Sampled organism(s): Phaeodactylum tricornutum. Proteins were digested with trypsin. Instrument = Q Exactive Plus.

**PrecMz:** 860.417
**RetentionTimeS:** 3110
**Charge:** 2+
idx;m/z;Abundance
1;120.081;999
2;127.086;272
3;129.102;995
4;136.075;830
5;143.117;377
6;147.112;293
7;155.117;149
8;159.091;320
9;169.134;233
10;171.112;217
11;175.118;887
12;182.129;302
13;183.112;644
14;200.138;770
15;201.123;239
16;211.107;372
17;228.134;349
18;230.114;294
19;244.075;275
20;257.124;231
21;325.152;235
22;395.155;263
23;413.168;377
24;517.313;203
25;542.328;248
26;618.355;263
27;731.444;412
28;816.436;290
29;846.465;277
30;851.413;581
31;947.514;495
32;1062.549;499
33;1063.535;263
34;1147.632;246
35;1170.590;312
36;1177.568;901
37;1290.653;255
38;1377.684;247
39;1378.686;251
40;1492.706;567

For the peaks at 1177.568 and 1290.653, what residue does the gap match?
That is a gap of 113.085, so it matches leucine or isoleucine (L/I) (residue mass 113.084).

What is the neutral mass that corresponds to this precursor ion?
1718.819 Da, obtained as 2 × (m/z − 1.00728).

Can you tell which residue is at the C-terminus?
The residue is arginine (R).

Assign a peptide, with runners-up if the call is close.
QVDSLDDTDLTASIAR
Match confidence: 0.90
Close rivals: n/a

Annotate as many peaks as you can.
175.12 -> y1, 183.11 -> int. SL-H2O, 200.14 -> a2, 201.12 -> int. SL, 211.11 -> b2-NH3, 228.13 -> b2, 325.15 -> b3-H2O, 413.17 -> b4-NH3, 517.31 -> y5, 618.36 -> y6, 731.44 -> y7, 846.47 -> y8, 851.41 -> parent-H2O++, 947.51 -> y9, 1062.55 -> y10, 1177.57 -> y11, 1290.65 -> y12, 1377.68 -> y13, 1378.69 -> y13 isotope, 1492.71 -> y14

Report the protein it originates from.
Uncharacterized protein (PTTT1_LOCUS23331, A0A8J9X3L5), residues 245 to 260.